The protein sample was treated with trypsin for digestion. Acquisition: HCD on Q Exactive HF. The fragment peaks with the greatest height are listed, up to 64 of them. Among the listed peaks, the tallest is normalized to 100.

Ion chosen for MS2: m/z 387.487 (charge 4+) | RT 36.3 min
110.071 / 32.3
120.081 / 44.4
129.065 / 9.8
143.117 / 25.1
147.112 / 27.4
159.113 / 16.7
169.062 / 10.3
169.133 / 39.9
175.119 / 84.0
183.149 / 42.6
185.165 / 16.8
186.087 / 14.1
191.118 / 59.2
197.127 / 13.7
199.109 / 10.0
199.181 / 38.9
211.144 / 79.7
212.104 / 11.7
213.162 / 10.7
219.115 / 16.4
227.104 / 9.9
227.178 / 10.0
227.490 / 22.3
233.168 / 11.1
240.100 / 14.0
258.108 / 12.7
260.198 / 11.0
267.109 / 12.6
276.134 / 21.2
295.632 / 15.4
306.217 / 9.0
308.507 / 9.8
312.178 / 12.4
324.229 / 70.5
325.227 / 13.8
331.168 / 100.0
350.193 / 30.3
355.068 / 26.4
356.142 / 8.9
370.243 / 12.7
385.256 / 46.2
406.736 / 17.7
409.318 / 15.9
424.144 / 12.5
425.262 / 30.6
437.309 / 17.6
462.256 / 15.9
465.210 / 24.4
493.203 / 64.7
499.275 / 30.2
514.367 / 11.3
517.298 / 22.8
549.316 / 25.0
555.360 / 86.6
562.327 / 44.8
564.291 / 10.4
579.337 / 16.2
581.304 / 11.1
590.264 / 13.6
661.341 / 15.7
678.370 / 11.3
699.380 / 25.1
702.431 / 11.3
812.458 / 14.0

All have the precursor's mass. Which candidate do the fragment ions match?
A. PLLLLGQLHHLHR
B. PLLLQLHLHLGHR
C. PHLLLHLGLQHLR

A
Matching b and y ions: 12 for A, 5 for B and 2 for C.

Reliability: near certain, 99%
What each peak is: 175.119 y1+, 312.178 y2+, 425.262 y3+, 562.327 y4+, 699.380 y5+, 350.193 y5++, 812.458 y6+, 406.736 y6++, 499.275 y8++, 211.144 b2+, 324.229 b3+, 437.309 b4+, 462.256 y7-NH3++, 306.217 b3-H2O+, 183.149 a2+, 409.318 a4+, 110.071 H immonium